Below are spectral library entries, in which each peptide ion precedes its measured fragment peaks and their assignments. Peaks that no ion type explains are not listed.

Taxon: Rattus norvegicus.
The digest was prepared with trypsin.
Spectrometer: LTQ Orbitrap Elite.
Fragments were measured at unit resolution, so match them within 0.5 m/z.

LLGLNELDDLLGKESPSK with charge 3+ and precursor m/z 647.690
595.01 5 y11++
610.34 6 y17+++
716.21 4 y13++
732.49 3 y7
773.11 23 y14++
829.47 3 y15++
858.16 100 y16++
914.84 7 y17++
Probability correct: 99%

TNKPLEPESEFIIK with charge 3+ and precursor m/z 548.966
481.84 100 y8++
520.39 6 y4
521.49 2 y4 isotope
649.49 4 y5
683.39 33 b6
684.41 5 b6 isotope
706.53 23 y12-H2O++
715.51 17 y12++
736.46 13 y6
737.46 3 y6 isotope
865.53 3 y7
962.56 11 y8
Probability correct: 99%

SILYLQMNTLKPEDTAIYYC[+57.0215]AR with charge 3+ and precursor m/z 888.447
569.32 37 y4
679.80 43 y11++
732.36 73 y5
733.37 14 y5 isotope
744.05 100 y12++
800.62 10 y13++
827.42 8 y6-H2O
845.49 59 y6
846.45 17 y6 isotope
851.34 20 y14++
916.63 25 y7
966.80 19 b17++
973.73 19 y16++
1017.61 9 y8
1028.74 19 y17-H2O++
1037.76 32 y17++
1064.68 8 b9
1094.33 34 y18++
1129.86 7 b19++
1159.69 17 b10-H2O
1160.80 11 b10-H2O isotope
1175.83 31 y19++
1177.72 29 b10
1178.73 14 b10 isotope
1232.13 16 y20++
1305.84 13 b11
1306.79 7 b11 isotope
1358.69 29 y11
1359.63 11 y11 isotope
Probability correct: 99%

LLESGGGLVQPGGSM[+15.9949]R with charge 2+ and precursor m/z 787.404
523.35 3 y5
566.41 3 y12++
596.36 3 b7-H2O
614.45 3 b7
620.34 100 y6
621.33 21 y6 isotope
699.54 2 a8
709.54 8 b8-H2O
710.45 4 b8-H2O isotope
727.51 12 b8
728.47 6 b8 isotope
730.48 4 y7-H2O
731.36 5 y7-NH3
732.49 2 y7-NH3 isotope
748.39 47 y7
749.35 15 y7 isotope
808.52 11 b9-H2O
809.57 4 b9-H2O isotope
826.53 16 b9
827.51 7 b9 isotope
847.44 28 y8
848.47 9 y8 isotope
936.59 9 b10-H2O
954.57 32 b10
955.58 14 b10 isotope
960.68 5 y9
961.59 2 y9 isotope
1017.60 7 y10
1018.61 2 y10 isotope
1074.69 5 y11
1075.70 2 y11 isotope
1131.70 4 y12
1132.65 2 y12 isotope
1218.76 6 y13
1219.73 3 y13 isotope
Probability correct: 98%